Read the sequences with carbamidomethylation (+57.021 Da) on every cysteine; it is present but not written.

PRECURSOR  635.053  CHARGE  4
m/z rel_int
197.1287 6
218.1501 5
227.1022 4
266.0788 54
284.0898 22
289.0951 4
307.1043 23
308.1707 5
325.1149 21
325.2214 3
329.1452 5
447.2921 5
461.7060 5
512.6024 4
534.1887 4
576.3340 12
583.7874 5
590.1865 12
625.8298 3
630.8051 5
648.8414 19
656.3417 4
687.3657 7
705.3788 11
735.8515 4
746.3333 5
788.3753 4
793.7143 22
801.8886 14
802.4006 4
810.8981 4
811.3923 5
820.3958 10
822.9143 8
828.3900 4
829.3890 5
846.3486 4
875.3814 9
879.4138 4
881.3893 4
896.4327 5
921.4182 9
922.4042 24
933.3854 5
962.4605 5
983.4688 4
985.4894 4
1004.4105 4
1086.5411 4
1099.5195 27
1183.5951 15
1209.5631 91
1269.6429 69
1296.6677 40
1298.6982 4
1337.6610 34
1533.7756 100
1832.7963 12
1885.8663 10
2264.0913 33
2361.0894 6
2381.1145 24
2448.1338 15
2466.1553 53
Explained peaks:
* 218.1501 = y2 +AK
* 447.2921 = y4 +TK
* 576.3340 = y5 +E
* 705.3788 = y6 +E
* 820.3958 = y7 +D
* 983.4688 = y8 +Y
* 1209.5631 = y10 +PE
* 1337.6610 = y11 +K
* 1533.7756 = y13 +PV
* 896.4327 = y15++ +EE
* 2264.0913 = y19
* 793.7143 = y20+++ +D
* 2466.1553 = y21 +S
* 746.3333 = b7
* 875.3814 = b8 +E
* 1004.4105 = b9 +E
* 1832.7963 = b16
* 687.3657 = y6-H2O
* 802.4006 = y7-H2O
* 822.9143 = y14-H2O++
* 2361.0894 = y20-H2O
* 2448.1338 = y21-H2O
* 630.8051 = precursor-NH3++++
* 197.1287 = int(PV)
* 227.1022 = int(EP)
* 325.2214 = int(PVK)
Best candidate: ASDSKQEEEPVKPEYDEETKAK (secure, 99%)
PTMs: none
Formula: C107H169N27O44
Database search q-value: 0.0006
Protein match: Glucosidase 2 subunit beta (NEMVEDRAFT_v1g245724, A7SJQ2)
Residues whose order the peaks leave open: S4-E7, P10-V11, P13-E14, T19-K20, A21-K22

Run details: The sample was taken from Nematostella vectensis. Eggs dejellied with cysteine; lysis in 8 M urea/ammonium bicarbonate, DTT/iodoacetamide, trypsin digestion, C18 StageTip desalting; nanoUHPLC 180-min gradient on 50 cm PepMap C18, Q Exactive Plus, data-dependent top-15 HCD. Protease: trypsin. The software merged each recognised isotope cluster into one peak at charge 1.